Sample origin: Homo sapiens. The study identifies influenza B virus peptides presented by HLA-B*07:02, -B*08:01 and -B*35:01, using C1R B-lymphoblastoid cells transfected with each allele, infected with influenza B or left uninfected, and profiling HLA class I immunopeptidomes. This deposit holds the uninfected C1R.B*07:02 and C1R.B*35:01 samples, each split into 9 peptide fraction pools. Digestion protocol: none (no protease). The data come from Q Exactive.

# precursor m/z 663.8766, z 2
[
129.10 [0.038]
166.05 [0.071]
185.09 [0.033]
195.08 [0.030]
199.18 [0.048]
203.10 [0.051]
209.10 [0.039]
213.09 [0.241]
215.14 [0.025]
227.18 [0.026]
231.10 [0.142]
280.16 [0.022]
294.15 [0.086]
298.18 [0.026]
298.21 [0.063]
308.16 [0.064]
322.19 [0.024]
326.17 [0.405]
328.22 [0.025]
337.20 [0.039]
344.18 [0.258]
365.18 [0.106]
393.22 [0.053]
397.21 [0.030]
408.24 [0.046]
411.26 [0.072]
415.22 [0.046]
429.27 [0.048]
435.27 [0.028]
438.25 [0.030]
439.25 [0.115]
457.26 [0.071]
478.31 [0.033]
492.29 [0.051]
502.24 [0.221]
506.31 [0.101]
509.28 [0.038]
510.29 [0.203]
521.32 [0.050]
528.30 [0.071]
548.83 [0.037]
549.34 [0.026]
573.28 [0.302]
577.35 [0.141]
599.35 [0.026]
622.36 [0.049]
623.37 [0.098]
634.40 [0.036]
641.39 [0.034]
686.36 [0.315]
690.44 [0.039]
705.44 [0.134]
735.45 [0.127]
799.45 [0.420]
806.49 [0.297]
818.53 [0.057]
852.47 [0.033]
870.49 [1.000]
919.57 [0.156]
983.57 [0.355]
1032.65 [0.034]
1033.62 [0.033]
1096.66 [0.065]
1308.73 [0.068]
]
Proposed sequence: ETLIALLAHAKM(ox)
Confidence: 99%
Other contenders: nothing close
Protein match: Peptidyl-tRNA hydrolase 2, mitochondrial (PTRH2, Q9Y3E5)
Position in protein: 124-135
Organism: Homo sapiens
Peak annotations:
ion	m/z
y1	166.05
internal LI-CO	199.18
a2	203.10
internal AH	209.10
b2-H2O	213.09
internal TL	215.14
internal LI	227.18
b2	231.10
y2	294.15
internal LIA	298.21
internal LAH	322.19
b3-H2O	326.17
internal TLI	328.22
internal HAK	337.20
b3	344.18
y3	365.18
internal LAHA	393.22
internal AHAK	408.24
a4	429.27
internal LLAH	435.27
y4-CH4SO	438.25
b4-H2O	439.25
b4	457.26
y9^2	492.29
y4	502.24
b5-H2O	510.29
b5	528.30
y10^2	548.83
y5	573.28
y11^2	599.35
y6-CH4SO	622.36
b6-H2O	623.37
b6	641.39
y6	686.36
y7-CH4SO	735.45
y7	799.45
y8-CH4SO	806.49
y8	870.49
y9-CH4SO	919.57
y9	983.57
y10-CH4SO	1032.65
y10	1096.66